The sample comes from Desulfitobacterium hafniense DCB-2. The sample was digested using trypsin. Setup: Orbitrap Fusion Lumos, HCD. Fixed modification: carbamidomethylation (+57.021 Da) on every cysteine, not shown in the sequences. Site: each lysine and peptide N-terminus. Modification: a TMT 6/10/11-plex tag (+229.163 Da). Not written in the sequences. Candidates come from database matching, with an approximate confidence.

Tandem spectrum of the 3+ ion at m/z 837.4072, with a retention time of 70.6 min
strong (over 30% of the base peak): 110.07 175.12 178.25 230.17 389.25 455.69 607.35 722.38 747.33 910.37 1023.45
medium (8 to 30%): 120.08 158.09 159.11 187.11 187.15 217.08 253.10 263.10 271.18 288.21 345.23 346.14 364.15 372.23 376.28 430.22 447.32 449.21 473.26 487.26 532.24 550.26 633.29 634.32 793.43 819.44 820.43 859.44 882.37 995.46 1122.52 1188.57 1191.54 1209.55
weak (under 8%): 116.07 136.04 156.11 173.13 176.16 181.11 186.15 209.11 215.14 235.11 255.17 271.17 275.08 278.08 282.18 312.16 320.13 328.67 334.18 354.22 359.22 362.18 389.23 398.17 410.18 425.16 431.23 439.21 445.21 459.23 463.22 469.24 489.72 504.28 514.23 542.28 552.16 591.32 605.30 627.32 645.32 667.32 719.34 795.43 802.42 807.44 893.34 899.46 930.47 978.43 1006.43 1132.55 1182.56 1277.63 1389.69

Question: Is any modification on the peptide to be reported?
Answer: Yes, this peptide carries dioxidation on M5.

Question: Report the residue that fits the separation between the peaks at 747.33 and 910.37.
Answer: That is a gap of 163.04, so it matches methionine (M) with dioxidation (residue mass 163.03).

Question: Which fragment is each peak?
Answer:
* 376.28 = y1 +K
* 447.32 = y2 +A
* 607.35 = y3 +C
* 722.38 = y4 +D
* 859.44 = y5 +H
* 430.22 = y5++
* 930.47 = y6 +A
* 1188.57 = y10
* 359.22 = b1 +E
* 473.26 = b2 +N
* 633.29 = b3 +C
* 747.33 = b4 +N
* 910.37 = b5 +M(diox)
* 1023.45 = b6 +I
* 1122.52 = b7 +V
* 1209.55 = b8 +S
* 893.34 = b5-NH3
* 1006.43 = b6-NH3
* 1191.54 = b8-H2O
* 605.30 = a3
* 719.34 = a4
* 882.37 = a5
* 995.46 = a6
* 552.16 = internal NCNM(diox)
* 110.07 = immonium H
* 230.17 = cleaved tag

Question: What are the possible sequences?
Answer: ENCNM(diox)IVSLGGGSAHDCAK
Chance of being right: 90%

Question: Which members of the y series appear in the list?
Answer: y1, y2, y3, y4, y5, y6 and y10.

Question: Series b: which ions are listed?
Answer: b1, b2, b3, b4, b5, b6, b7 and b8.

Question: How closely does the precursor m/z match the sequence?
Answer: Expected m/z 837.3995; deviation +9.3 ppm.

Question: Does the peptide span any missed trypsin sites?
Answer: No site was missed.